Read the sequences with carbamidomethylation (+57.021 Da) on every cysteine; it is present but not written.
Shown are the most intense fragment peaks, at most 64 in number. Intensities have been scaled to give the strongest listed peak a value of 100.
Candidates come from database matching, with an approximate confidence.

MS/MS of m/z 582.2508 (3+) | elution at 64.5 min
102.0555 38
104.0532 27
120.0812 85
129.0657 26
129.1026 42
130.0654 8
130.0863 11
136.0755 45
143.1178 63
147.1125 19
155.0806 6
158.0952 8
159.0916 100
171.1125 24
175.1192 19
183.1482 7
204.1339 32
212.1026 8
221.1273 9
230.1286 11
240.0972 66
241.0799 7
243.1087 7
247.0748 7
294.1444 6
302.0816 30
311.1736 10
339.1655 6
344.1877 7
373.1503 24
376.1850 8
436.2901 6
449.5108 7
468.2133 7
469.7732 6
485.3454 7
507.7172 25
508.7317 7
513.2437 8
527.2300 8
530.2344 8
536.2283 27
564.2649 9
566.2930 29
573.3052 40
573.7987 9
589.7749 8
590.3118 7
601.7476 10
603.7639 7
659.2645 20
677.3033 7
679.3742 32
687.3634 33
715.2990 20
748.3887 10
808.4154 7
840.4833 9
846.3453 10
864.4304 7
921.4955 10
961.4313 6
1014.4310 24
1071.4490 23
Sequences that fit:
- AVWADMGPAMSDHGDGK (prob. 99%)
Mods: none; Elemental formula: C73H109N21O25S2; Bonds covered: 11 of 16; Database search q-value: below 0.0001; Measured neutral mass: 1743.731 Da
Annotation: 159.0916: imm. W | 143.1178: a2 | 129.1026: y1-18 | 204.1339: y2 | 536.2283: y11^2+ | 104.0532: imm. M | 507.7172: y10^2+ | 1014.4310: y10 | 171.1125: b2 | 373.1503: internal WAD | 1071.4490: y11 | 715.2990: y7 | 659.2645: y13^2+ | 147.1125: y1 | 130.0863: y1-17 | 601.7476: y12^2+ | 846.3453: y8 | 513.2437: y5 | 527.2300: y11-18^2+ | 376.1850: y4

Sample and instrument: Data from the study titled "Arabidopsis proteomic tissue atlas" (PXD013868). In terms of species, the sample is from Arabidopsis thaliana. Sample details: strain: Columbia-0; genotype: wild type. Digestion was done with trypsin. The instrument was Q Exactive HF, and the fragmentation method was HCD.